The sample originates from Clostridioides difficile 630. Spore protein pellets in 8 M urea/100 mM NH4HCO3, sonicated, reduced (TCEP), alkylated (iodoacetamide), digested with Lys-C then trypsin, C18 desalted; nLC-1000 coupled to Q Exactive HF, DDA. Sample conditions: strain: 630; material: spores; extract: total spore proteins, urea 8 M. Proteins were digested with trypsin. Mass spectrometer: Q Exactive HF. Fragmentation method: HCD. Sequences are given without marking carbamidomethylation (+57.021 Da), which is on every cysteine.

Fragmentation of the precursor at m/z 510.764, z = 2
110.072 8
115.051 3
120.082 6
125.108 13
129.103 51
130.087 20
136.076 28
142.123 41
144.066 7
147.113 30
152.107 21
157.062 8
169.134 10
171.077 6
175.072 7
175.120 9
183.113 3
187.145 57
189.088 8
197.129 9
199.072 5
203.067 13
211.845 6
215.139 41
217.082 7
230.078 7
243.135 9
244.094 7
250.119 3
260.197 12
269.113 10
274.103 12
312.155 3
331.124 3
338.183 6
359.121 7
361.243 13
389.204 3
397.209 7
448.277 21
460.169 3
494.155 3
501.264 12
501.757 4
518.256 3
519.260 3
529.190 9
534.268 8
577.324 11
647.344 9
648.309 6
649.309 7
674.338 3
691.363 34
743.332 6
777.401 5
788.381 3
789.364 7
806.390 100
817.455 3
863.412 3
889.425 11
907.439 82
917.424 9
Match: LTDNESTLK, probability 99%
Mods: none | Calculated mass: 1019.5135 Da | Matched intensity: 64% | Cleavages seen: 8 of 8 | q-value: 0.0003 | Neutral mass: 1019.513 Da | Order not shown by the fragments: none
Explained peaks:
y7	806.39
y8	907.44
a2	187.15
y1-18	129.10
b2	215.14
y6	691.36
y1	147.11
y4	448.28
y1-17	130.09
y3	361.24
y2	260.20
y8-18	889.43
y5	577.32
b2-18	197.13
ST internal	189.09
y7-17	789.36
DNE internal	359.12
TD internal	217.08
DN internal	230.08
NE internal	244.09
ST-18 internal	171.08
TD-18 internal	199.07
prec-18^2	501.76
TDNE internal	460.17
y7-18	788.38
TDN internal	331.12
b3-18	312.16
y6-17	674.34